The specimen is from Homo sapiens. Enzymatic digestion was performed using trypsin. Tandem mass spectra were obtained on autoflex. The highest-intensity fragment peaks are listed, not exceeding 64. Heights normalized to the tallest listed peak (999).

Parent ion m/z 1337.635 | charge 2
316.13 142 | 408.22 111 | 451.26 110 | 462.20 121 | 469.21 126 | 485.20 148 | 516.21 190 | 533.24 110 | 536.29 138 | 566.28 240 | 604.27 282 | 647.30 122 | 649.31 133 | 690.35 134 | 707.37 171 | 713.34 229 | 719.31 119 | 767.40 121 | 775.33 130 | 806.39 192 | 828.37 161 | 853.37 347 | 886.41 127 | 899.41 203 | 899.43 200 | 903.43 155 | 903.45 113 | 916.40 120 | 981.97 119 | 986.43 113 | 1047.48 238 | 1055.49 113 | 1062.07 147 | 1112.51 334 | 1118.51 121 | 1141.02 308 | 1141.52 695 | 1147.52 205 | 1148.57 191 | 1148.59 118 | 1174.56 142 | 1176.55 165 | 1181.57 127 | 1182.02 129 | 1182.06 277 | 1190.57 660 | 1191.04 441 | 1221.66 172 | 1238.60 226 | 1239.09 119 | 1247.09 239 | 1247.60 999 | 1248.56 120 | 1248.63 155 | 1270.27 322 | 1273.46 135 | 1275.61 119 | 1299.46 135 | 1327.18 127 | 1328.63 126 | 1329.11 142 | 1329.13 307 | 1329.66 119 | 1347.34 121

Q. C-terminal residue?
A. Tyrosine [Y].

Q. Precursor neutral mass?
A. The expression (m/z − 1.00728) × 2 evaluates to 2673.255 Da.

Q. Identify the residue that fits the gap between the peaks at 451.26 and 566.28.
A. Observed 115.02, residue mass 115.03, matched to aspartate (D).

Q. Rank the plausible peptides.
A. FENAAAGNKPEAVEVTFADFDGVLY (firm)

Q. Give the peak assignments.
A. y4+ = 451.26, b4+ = 462.20, b5-NH3+ = 516.21, b5+ = 533.24, y5+ = 566.28, b6+ = 604.27, y6+ = 713.34, b8+ = 775.33, b16-NH3++ = 806.39, y7+ = 828.37, b9-NH3+ = 886.41, y8+ = 899.41, b9+ = 903.43, b21++ = 1112.51, b22++ = 1141.02, b22++ isotope = 1141.52, y10+ = 1147.52, b23-H2O++ = 1181.57, b23-NH3++ = 1182.06, b23++ = 1190.57, b24-NH3++ = 1238.60, b24++ = 1247.09, p-H2O++ = 1328.63, p-NH3++ = 1329.11, p-H2O++ isotope = 1329.13